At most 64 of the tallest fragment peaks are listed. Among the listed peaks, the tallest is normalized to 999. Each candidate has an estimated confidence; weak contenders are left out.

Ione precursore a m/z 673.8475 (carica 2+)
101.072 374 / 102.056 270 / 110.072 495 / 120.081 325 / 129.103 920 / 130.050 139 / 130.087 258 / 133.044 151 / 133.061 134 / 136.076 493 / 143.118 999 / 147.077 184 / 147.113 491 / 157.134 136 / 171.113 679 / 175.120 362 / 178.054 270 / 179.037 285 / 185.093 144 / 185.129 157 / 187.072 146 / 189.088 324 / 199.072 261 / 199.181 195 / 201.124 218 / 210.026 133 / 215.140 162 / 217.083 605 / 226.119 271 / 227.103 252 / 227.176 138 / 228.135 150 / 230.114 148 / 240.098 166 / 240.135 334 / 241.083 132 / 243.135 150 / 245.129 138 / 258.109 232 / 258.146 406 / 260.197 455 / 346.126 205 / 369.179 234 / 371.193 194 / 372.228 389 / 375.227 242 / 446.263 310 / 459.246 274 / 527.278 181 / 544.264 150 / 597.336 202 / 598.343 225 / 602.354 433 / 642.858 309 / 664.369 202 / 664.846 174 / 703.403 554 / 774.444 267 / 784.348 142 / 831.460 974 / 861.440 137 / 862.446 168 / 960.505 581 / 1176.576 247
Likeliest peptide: GLSEEGATGVADLK
Match confidence: confident, 99%
Elemental formula: C56H95N15O23 | Error: +5.9 ppm | Bond coverage: 11 of 13 | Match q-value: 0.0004 | Order not shown by the fragments: G1-L2, G9-V10
Annotation:
143.12  a2
831.46  y9
129.10  y1-H2O
171.11  b2
217.08  int. SE
960.51  y10
703.40  y7
147.11  y1
260.20  y2
602.35  y6
258.15  b3
240.14  b3-H2O
189.09  int. SE-CO
446.26  y4
102.06  imm(E)
774.44  y8
199.07  int. SE-H2O
130.09  y1-NH3
1176.58  y12
375.23  y3
369.18  b4-H2O
258.11  int. EGA
201.12  int. LS
346.13  int. SEE
664.85  parent-H2O(2+)
240.10  int. EGA-H2O
228.14  int. GVA
230.11  int. GAT
187.07  int. EG
784.35  b9-H2O

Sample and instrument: The peptides result from digestion with trypsin. The instrument in this experiment was Q Exactive; ions were fragmented by HCD.